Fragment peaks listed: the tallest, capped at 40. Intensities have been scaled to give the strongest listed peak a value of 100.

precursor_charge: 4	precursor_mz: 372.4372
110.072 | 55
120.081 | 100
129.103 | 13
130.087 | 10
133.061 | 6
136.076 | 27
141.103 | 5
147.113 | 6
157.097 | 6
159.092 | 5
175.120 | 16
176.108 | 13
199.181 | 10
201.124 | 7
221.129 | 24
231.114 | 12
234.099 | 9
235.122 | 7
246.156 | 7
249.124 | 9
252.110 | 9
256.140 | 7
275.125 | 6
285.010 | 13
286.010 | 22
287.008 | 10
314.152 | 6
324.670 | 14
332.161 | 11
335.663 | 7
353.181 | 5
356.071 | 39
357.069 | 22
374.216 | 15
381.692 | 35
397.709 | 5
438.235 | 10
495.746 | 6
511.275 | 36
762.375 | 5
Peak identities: imm(F) (120.081); imm(H) (110.072); y4 (511.275); y7^2 (381.692); a2 (221.129); y1 (175.120); y3 (374.216); y5^2 (324.670); b2-H2O (231.114); b3-H2O (332.161); y8^2 (438.235); internal-GGH (252.110); b2 (249.124); y2 (246.156); y4^2 (256.140); y9^2 (495.746); internal-HH (275.125); y7 (762.375); y6^2 (353.181)
Peptide: FTTFDLGGHHQAR (confident, 99%)
Calculated monoisotopic mass: 1485.7113 Da | Precursor error: +5.6 ppm | Intensity explained: 61% | Precursor neutral mass: 1485.720 Da | Order taken from the database: F1-T2, T3-F4

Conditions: enzyme=trypsin. The data come from Q Exactive HF.